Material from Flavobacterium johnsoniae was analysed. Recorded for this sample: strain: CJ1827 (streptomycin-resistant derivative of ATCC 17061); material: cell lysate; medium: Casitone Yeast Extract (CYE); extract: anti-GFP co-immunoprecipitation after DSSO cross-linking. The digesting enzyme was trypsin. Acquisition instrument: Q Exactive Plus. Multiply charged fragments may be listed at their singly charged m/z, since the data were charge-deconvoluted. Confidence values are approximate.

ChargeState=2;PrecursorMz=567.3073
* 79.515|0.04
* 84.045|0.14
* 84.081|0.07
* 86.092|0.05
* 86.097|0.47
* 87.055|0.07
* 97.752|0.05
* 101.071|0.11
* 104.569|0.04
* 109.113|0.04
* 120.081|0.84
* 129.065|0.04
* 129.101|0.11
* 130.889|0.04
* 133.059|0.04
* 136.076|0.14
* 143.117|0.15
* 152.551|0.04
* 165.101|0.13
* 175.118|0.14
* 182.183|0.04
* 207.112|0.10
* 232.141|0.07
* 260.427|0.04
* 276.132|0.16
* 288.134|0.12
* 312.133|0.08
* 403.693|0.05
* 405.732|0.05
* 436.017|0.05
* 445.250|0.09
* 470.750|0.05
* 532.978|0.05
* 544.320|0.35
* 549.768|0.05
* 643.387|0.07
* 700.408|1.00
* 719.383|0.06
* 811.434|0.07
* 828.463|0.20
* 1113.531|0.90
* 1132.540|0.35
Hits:
1. ASFQGVVNVGR | 0.99
Formula: C49H80N16O15 | Theoretical neutral mass: 1132.5989 Da | Mass error: +1.0 ppm | Cleavages seen: 7 of 10 | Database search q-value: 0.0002 | Source protein: OmpA-OmpF porin, OOP family (SAMN05444388_104169, A0A1M6V170) | Protein positions: 107-117 | Stretches of unproven order: A1-F3, N8-V9
Assigned peaks:
y1 +R	175.118
y2 +G	232.141
y4 +NV	445.250
y5 +V	544.320
y6 +V	643.387
y7 +G	700.408
y8 +Q	828.463
y8-NH3	811.434
b3-H2O	288.134
int FQ	276.132
imm. Q-NH3	84.045
imm. N	87.055
imm. Q	101.071
imm. F	120.081